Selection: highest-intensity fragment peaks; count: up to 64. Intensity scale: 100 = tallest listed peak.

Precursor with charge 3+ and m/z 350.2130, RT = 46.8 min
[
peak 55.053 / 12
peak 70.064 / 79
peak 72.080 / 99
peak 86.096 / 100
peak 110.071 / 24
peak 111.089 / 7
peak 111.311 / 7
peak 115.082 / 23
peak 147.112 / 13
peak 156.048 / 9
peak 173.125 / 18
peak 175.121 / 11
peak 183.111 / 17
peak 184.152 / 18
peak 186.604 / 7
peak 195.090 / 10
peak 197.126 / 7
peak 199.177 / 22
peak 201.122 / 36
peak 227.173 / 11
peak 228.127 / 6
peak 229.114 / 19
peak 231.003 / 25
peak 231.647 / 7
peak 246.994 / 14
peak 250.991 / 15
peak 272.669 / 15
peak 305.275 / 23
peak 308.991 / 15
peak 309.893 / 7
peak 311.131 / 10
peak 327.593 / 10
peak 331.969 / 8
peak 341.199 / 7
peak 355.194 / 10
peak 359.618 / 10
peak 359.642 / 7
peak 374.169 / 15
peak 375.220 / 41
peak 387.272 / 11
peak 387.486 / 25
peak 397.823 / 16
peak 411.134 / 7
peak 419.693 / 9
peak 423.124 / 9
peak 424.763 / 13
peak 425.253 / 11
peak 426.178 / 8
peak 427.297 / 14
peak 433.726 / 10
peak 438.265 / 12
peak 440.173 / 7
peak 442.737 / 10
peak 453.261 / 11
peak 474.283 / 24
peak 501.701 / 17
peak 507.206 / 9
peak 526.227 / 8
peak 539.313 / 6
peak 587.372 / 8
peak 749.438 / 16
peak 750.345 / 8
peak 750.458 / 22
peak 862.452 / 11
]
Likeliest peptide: VTVPLNIHR
Confidence in the match: 0.80
Fragment ions: 70.064 immonium P, 72.080 immonium V, 86.096 immonium L/I, 110.071 immonium H, 173.125 a2, 175.121 y1, 183.111 b2-H2O, 201.122 b2, 375.220 y6++, 424.763 y7++, 539.313 y4, 749.438 y6

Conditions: Source species: Haloferax mediterranei ATCC 33500. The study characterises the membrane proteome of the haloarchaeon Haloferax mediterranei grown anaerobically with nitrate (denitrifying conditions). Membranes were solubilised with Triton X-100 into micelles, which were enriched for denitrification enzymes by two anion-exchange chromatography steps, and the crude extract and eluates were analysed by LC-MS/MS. Conditions of this sample: strain: R-4 (ATCC 33500); material: membrane fraction (detergent micelles); genotype: wild type; treatment: anaerobic with 50 mM nitrate (denitrifying); time: 6 days anaerobic incubation; medium: 20% salt water with 0.5% yeast extract; extract: Triton X-100 solubilised membrane proteins; method: reversed-phase peptide LC, positive ESI QTOF, Auto MS/MS. Peptides were produced with trypsin as the protease. Fragmentation | CID.